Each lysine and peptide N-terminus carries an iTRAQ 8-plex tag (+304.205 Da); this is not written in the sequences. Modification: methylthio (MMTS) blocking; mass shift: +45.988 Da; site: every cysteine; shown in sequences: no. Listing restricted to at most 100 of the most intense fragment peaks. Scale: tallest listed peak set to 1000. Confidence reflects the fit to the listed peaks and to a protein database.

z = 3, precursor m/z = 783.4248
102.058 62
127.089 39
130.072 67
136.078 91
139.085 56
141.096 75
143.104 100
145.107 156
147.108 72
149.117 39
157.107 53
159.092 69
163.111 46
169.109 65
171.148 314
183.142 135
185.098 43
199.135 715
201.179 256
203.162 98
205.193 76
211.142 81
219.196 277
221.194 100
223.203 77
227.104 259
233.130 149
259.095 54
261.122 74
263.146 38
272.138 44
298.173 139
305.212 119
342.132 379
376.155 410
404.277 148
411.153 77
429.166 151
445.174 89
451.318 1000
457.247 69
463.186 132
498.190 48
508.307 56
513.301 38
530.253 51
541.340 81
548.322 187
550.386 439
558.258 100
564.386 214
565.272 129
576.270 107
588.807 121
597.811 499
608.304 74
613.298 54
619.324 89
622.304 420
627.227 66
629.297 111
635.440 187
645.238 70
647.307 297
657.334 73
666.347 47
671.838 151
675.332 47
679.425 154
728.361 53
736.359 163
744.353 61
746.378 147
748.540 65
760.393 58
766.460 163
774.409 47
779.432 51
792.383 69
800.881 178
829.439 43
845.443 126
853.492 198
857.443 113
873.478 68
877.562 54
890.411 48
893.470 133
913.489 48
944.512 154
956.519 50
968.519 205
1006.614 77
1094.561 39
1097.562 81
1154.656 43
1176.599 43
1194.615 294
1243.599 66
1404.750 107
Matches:
#1 VHGWETDNVEEIAIK, highly likely
#2 VHGWETDNVEEIALK, less likely
I/L variants: identical fragment masses.
Mods: only the fixed ones | Chemical formula: C91[13C]14H166N26[15N]2O32 | Calculated monoisotopic mass: 2347.2633 Da | Precursor mass error: -4.6 ppm | Intensity explained: 22% | Bonds covered: 9 of 14
Fragment ions under the best match: 159.092 = W immonium, 305.212 = cleaved tag, 404.277 = b1, 451.318 = y1, 457.247 = b5++, 541.340 = b2, 613.298 = b8-H2O++, 622.304 = b8++, 635.440 = y3, 671.838 = b9++, 736.359 = b10++, 774.409 = y11-NH3++, 800.881 = b11++, 877.562 = y5, 913.489 = b5, 1006.614 = y6, 1243.599 = b8

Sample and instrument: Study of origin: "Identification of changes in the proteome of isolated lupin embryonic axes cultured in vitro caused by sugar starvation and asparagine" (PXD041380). The study's record names Lupinus albus and Lupinus mutabilis. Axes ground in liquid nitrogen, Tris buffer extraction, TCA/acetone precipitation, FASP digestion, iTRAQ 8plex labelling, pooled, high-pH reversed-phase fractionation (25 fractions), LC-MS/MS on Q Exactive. Sample conditions: material: embryonic axes; time: 96 h in vitro culture; medium: Heller medium. Protease used: trypsin. The mass spectrometer was Q Exactive.